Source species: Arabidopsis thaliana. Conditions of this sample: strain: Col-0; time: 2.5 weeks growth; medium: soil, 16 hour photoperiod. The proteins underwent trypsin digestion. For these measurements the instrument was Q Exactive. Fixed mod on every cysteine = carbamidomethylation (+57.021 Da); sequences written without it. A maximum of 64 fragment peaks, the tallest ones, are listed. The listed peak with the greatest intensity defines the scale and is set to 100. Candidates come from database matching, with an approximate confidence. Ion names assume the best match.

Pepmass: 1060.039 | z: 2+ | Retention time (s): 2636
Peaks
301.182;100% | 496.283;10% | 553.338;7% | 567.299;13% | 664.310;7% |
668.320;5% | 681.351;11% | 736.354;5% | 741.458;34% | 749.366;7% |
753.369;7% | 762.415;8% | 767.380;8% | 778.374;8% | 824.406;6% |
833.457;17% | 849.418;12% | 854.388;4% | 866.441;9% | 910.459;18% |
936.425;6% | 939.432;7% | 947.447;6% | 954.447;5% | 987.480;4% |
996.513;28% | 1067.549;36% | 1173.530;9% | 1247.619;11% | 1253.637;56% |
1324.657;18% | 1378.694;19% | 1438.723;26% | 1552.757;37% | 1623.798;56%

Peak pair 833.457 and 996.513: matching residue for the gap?
Delta = 163.056; match: tyrosine (Y) (residue mass 163.063).

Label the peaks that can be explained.
y3 = 301.182, y11 = 1253.637, y15 = 1623.798, y14 = 1552.757, y10 = 1067.549, y9 = 996.513, y13 = 1438.723, y17(2+) = 910.459, y12 = 1324.657, y8 = 833.457, b9-17 = 849.418, b7 = 681.351, b5 = 496.283, b9 = 866.441, y7 = 762.415, b8-17 = 778.374

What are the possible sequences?
#1 IADPVANNAWAYATNFVPGK - almost certain, 99%